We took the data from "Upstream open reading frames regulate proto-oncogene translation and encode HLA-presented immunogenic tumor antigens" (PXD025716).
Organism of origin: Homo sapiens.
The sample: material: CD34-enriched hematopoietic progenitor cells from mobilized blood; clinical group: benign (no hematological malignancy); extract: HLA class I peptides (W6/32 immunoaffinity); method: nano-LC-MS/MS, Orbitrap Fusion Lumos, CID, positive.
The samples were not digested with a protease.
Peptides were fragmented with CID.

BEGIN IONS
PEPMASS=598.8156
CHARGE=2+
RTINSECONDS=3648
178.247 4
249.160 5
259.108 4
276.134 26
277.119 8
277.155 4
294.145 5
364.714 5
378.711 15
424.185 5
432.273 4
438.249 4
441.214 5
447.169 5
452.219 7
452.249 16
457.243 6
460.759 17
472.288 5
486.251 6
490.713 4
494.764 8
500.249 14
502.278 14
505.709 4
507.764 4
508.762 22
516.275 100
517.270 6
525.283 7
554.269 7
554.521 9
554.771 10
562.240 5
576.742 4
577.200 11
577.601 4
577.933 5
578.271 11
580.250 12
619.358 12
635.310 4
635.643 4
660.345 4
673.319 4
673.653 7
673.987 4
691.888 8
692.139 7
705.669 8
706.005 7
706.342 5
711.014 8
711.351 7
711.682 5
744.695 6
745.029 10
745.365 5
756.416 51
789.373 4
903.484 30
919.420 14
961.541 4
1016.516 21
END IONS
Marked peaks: y_2-H2O at 276.134 | y_2-NH3 at 277.119 | y_2 at 294.145 | b_6++ at 378.711 | y_3-NH3 at 424.185 | y_3 at 441.214 | b_7++ at 452.249 | b_4 at 472.288 | b_8-NH3++ at 507.764 | b_8++ at 516.275 | y_4 at 578.271 | b_5 at 619.358 | b_6 at 756.416 | b_7 at 903.484
Candidate peptides:
  TRLTFHFQF 99%
Mods: none | Formula: C58H81N15O13 | Error: +2.4 ppm | Matched intensity: 45% | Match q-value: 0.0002 | Neutral mass: 1195.617 Da | Order taken from the database: T1-T4